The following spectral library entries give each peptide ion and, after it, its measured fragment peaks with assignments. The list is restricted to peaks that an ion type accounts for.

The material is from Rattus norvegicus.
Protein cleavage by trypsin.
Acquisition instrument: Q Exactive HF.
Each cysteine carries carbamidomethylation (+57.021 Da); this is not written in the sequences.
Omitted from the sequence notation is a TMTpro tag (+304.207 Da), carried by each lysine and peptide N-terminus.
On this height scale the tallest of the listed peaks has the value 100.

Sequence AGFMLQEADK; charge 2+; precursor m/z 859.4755
• 305.214:19 = intact tag
• 376.252:16 = b1
• 451.320:28 = y1
• 566.347:10 = y2
• 580.341:17 = b3
• 637.384:13 = y3
• 711.382:25 = b4
• 766.426:21 = y4
• 824.466:20 = b5
• 894.485:11 = y5
• 952.525:15 = b6
• 1007.570:12 = y6
• 1081.568:20 = b7
• 1138.610:8 = y7
• 1267.633:21 = b9
• 1285.670:22 = y8
• 1342.700:11 = y9
• 1717.943:100 = parent
Conf.: almost certain, 99%

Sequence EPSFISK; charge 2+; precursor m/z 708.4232
• 120.081:25 = Imm-F
• 305.215:55 = intact tag
• 406.263:24 = a1
• 434.257:100 = b1
• 451.320:99 = y1
• 538.353:51 = y2
• 982.593:13 = y6
Conf.: highly likely, 95%

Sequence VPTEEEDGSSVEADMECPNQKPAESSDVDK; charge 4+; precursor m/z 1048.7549
• 305.215:15 = intact tag
• 376.288:8 = a1
• 404.283:85 = b1
• 451.320:25 = y1
• 566.347:26 = y2
• 602.383:13 = b3
• 665.415:18 = y3
• 731.426:29 = b4
• 772.464:30 = internal PNQK
• 780.442:13 = y4
• 860.468:41 = b5
• 867.474:12 = y5
• 954.506:22 = y6
• 989.511:50 = b6
• 1104.538:13 = b7
• 1161.560:23 = b8
• 1248.592:17 = b9
• 1251.640:95 = y9
• 1317.613:17 = b10-H2O
• 1335.625:9 = b10
• 1416.681:13 = b11-H2O
• 1434.692:12 = b11
• 1683.940:29 = y10
• 1811.998:9 = y11
• 2005.076:10 = y13-H2O
• 2023.096:100 = y13
• 2166.096:16 = y14-NH3
• 2183.127:45 = y14
• 2294.156:9 = y15-H2O
• 2312.165:17 = y15
• 2443.209:16 = y16
• 2558.236:15 = y17
• 2629.274:13 = y18
• 2740.301:9 = y19-H2O
• 2758.308:17 = y19
Conf.: almost certain, 99%

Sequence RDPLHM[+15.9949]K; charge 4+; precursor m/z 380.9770
• 110.071:100 = Imm-H
• 231.161:5 = b1++
• 451.320:36 = y1
• 534.357:40 = y2-CH4SO
• 559.316:7 = b2-NH3
• 576.343:38 = b2
• 598.354:7 = y2
• 671.415:13 = y3-CH4SO
• 673.395:8 = b3
• 735.411:6 = y3
• 758.484:81 = a4
• 786.479:66 = b4
• 881.553:5 = y5-CH4SO
• 895.543:51 = a5
• 923.538:42 = b5
• 1006.573:5 = b6-CH4SO
Conf.: almost certain, 99%

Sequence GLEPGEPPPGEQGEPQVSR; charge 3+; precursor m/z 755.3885
• 155.081:7 = internal PG
• 167.118:3 = internal PP-CO
• 175.119:3 = y1
• 195.113:3 = internal PP
• 284.124:10 = internal EPG
• 362.236:4 = b1
• 381.177:4 = internal PGEP
• 475.320:10 = b2
• 576.368:5 = a3
• 586.330:19 = y5
• 604.363:41 = b3
• 758.437:11 = b5
• 772.395:11 = y7
• 859.484:14 = a6
• 869.469:3 = b6-H2O
• 887.480:44 = b6
• 900.452:8 = y8
• 1029.496:4 = y9
• 1086.518:11 = y10
• 1165.554:3 = y11-H2O
• 1183.570:67 = y11
• 1280.623:100 = y12
• 1377.676:43 = y13
Conf.: almost certain, 99%

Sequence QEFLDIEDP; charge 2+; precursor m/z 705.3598
• 116.071:70 = y1
• 120.081:36 = Imm-F
• 201.123:15 = internal LD-CO
• 213.087:7 = y2-H2O
• 229.118:9 = internal LD
• 231.098:24 = y2
• 305.214:9 = intact tag
• 358.161:5 = internal DIE
• 433.273:15 = b1
• 562.316:43 = b2
• 681.390:9 = a3
• 709.384:51 = b3
• 794.474:4 = a4
• 822.468:16 = b4
• 937.495:100 = b5
• 1050.578:8 = b6
• 1179.621:6 = b7
• 1294.650:7 = b8
Conf.: almost certain, 99%